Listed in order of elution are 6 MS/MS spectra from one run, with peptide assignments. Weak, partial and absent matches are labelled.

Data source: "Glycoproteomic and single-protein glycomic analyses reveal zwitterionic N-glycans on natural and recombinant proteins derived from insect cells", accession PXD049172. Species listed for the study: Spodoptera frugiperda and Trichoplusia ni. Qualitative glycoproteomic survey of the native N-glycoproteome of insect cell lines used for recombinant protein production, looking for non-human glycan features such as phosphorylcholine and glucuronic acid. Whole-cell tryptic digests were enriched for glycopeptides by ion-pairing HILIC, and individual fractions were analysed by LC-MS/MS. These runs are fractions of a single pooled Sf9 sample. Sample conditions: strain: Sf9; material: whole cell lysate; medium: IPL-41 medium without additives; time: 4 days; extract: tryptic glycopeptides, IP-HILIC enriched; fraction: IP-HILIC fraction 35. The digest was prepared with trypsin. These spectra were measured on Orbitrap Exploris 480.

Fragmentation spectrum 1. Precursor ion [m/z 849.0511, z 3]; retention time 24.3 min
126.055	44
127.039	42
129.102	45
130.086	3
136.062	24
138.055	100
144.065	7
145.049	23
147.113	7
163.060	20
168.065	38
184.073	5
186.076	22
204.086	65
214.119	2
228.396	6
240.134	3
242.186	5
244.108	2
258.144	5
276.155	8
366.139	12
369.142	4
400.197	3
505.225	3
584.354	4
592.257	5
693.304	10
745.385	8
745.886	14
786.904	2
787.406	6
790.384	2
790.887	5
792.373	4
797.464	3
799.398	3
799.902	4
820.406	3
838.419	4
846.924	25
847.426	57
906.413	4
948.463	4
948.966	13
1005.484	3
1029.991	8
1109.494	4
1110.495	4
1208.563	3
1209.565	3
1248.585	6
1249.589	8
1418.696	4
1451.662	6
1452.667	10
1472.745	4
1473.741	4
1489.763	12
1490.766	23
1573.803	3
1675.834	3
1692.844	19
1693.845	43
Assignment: IKGWVN(+1054.37)VTSNDEK via the M+1 peak [very likely]
Modified residues: an N-glycan of composition HexNAc2Hex4 on N6; Monoisotopic mass: 2543.1273 Da; Stretches of unproven order: I1-K2, G3-W4, N10-D11
Interpreted peaks:
129.102 → y1-H2O
130.086 → y1-NH3
138.055 → ox HexNAc fragment
144.065 → ox HexNAc fragment
147.113 → y1
168.065 → ox HexNAc-2H2O
186.076 → ox HexNAc-H2O
204.086 → ox HexNAc
214.119 → internal VN
242.186 → b2
244.108 → y4-H2O²⁺
258.144 → y2-H2O
276.155 → y2
366.139 → ox HexHexNAc
400.197 → internal WVN
505.225 → y4
584.354 → b5
592.257 → y5
693.304 → y6
745.385 → Y0²⁺
745.886 → Y0²⁺ 13C
792.373 → y7
797.464 → b7
846.924 → Y1²⁺
847.426 → Y1²⁺ 13C
906.413 → y8
948.463 → Y2²⁺
948.966 → Y2²⁺ 13C
1005.484 → y9
1248.585 → y11
1249.589 → y11 13C
1489.763 → Y0
1490.766 → Y0 13C
1692.844 → Y1
1693.845 → Y1 13C

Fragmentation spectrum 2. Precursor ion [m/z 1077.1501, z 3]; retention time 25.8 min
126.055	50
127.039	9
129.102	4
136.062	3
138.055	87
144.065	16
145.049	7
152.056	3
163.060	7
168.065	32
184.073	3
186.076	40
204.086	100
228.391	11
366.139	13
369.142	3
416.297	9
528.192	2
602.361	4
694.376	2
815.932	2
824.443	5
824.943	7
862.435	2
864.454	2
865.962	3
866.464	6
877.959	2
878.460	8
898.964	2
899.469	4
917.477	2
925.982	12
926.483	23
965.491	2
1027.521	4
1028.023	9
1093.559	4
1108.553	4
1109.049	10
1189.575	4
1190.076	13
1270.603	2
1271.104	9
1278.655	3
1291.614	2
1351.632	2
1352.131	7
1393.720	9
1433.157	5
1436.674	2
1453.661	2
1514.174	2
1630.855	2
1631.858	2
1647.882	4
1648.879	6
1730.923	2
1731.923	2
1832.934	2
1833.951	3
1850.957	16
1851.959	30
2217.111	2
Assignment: KAAAN(+1581.56)VTQFDADLRK [very likely]
Modified residues: an N-glycan of composition HexNAc3Hex6 on N5; Monoisotopic mass: 3228.4291 Da; Stretches of unproven order: K1-V6, T7-Q8, F9-D10, A11-D12, L13-K15
Interpreted peaks:
129.102 → y1-H2O
138.055 → ox HexNAc fragment
144.065 → ox HexNAc fragment
168.065 → ox HexNAc-2H2O
186.076 → ox HexNAc-H2O
204.086 → ox HexNAc
366.139 → ox HexHexNAc
416.297 → y3
528.192 → ox Hex2HexNAc
602.361 → y5
824.443 → Y0²⁺
824.943 → Y0²⁺ 13C
864.454 → y7
925.982 → Y1²⁺
926.483 → Y1²⁺ 13C
1027.521 → Y2²⁺
1028.023 → Y2²⁺ 13C
1093.559 → y9
1108.553 → Y3²⁺
1189.575 → Y4²⁺
1270.603 → Y5²⁺
1647.882 → Y0
1648.879 → Y0 13C
1850.957 → Y1
1851.959 → Y1 13C

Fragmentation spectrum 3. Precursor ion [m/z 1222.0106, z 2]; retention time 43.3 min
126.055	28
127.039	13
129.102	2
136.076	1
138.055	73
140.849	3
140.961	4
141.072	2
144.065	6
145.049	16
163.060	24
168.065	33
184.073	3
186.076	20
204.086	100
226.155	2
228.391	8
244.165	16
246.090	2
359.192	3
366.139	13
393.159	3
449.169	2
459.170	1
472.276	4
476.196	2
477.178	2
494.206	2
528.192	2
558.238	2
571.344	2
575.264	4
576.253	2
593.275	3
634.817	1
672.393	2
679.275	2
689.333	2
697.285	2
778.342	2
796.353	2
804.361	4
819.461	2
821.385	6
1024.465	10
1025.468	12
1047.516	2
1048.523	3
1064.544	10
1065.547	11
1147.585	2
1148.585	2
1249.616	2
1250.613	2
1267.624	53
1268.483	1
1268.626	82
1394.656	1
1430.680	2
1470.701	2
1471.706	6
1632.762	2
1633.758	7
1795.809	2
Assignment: MN(+1378.48)FTVLDPK [very likely]
Modified residues: an N-glycan of composition HexNAc2Hex6 on N2; Monoisotopic mass: 2442.0129 Da; Stretches of unproven order: M1-N2, P8-K9
Interpreted peaks:
129.102 → y1-H2O
138.055 → ox HexNAc fragment
144.065 → ox HexNAc fragment
168.065 → ox HexNAc-2H2O
186.076 → ox HexNAc-H2O
204.086 → ox HexNAc
226.155 → y2-H2O
244.165 → y2
246.090 → b2
359.192 → y3
366.139 → ox HexHexNAc
393.159 → b3
472.276 → y4
476.196 → b4-H2O
477.178 → b4-NH3
494.206 → b4
528.192 → ox Hex2HexNAc
571.344 → y5
575.264 → b5-H2O
576.253 → b5-NH3
593.275 → b5
672.393 → y6
689.333 → b6-NH3
804.361 → b7-NH3
819.461 → y7
821.385 → b7
1064.544 → Y0
1065.547 → Y0 13C
1267.624 → Y1
1268.626 → Y1 13C
1470.701 → Y2
1632.762 → Y3

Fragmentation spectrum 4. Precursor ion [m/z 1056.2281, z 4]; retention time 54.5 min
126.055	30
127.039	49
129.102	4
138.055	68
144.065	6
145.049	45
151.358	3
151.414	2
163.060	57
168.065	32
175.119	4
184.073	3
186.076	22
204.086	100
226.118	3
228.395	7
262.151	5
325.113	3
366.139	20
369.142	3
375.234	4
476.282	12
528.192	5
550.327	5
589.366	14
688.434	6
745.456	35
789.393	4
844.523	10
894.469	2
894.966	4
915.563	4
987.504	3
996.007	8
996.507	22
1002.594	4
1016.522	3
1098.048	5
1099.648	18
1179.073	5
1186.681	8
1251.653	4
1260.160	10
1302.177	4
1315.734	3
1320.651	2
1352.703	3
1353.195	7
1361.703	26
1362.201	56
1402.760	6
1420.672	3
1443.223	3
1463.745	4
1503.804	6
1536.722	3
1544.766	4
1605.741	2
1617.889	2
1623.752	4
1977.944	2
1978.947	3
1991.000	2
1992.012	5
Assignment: C(+57.02)KSATQLN(+1702.58)LTSESPSAVGVLTLSR [very likely]
Modified residues: carbamidomethylation on C1 and an N-glycan of composition HexNAc2Hex8 on N8; Monoisotopic mass: 4220.8874 Da; Stretches of unproven order: C1-L7, N8-L9, S11-E12
Interpreted peaks:
138.055 → ox HexNAc fragment
144.065 → ox HexNAc fragment
168.065 → ox HexNAc-2H2O
175.119 → y1
186.076 → ox HexNAc-H2O
204.086 → ox HexNAc
262.151 → y2
366.139 → ox HexHexNAc
375.234 → y3
476.282 → y4
528.192 → ox Hex2HexNAc
550.327 → y11²⁺
589.366 → y5
688.434 → y6
745.456 → y7
789.393 → b7
844.523 → y8
915.563 → y9
1002.594 → y10
1016.522 → b9
1099.648 → y11
1186.681 → y12
1260.160 → Y0²⁺
1361.703 → Y1²⁺
1362.201 → Y1²⁺ 13C
1402.760 → y14
1420.672 → b13
1503.804 → y15

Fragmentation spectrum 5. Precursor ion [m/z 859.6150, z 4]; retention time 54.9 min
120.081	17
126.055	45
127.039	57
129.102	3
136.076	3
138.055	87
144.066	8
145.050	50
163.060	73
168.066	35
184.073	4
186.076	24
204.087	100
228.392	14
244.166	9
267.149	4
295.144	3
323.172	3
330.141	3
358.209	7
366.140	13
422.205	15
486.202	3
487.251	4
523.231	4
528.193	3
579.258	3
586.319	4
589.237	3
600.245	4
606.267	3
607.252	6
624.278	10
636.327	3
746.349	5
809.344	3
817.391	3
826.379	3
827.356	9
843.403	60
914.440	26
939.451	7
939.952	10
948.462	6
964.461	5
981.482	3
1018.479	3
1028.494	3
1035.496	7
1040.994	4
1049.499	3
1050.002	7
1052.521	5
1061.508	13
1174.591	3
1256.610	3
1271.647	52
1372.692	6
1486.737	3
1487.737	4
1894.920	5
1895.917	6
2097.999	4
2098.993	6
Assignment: FFN(+1540.53)NTPLFAPC(+57.02)VENPK [very likely]
Modified residues: an N-glycan of composition HexNAc2Hex7 on N3 and carbamidomethylation on C11; Monoisotopic mass: 3434.4369 Da; Stretches of unproven order: P15-K16
Interpreted peaks:
120.081 → imm F
129.102 → y1-H2O
138.055 → ox HexNAc fragment
144.066 → ox HexNAc fragment
168.066 → ox HexNAc-2H2O
186.076 → ox HexNAc-H2O
204.087 → ox HexNAc
244.166 → y2
267.149 → a2
295.144 → b2
330.141 → internal NNT
358.209 → y3
366.140 → ox HexHexNAc
422.205 → y7²⁺
486.202 → internal PC(+57.02)VE
487.251 → y4
523.231 → b4
528.193 → ox Hex2HexNAc
586.319 → y5
600.245 → internal PC(+57.02)VEN
606.267 → b5-H2O
607.252 → b5-NH3
624.278 → b5
636.327 → y11²⁺
746.349 → y6
817.391 → b7-NH3
826.379 → y7-NH3
843.403 → y7
914.440 → y8
964.461 → b8-NH3
981.482 → b8
1035.496 → b9-NH3
1049.499 → Y1²⁺
1050.002 → Y1²⁺ 13C
1052.521 → b9
1061.508 → y9
1174.591 → y10
1271.647 → y11
1372.692 → y12
1486.737 → y13
1487.737 → y13 13C
1894.920 → Y0
1895.917 → Y0 13C
2097.999 → Y1
2098.993 → Y1 13C

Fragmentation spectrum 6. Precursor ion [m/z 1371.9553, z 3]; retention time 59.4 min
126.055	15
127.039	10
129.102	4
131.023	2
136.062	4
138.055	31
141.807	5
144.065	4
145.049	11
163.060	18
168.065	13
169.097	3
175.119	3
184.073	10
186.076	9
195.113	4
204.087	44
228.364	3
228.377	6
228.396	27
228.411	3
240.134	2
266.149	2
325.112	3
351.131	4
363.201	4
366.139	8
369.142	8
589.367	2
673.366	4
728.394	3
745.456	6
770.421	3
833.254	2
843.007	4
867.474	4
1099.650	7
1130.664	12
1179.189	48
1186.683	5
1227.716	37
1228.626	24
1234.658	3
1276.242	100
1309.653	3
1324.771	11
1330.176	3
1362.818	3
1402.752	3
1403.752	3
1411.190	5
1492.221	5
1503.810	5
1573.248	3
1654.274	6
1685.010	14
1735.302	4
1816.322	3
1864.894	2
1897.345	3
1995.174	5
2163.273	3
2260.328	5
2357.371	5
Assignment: unknown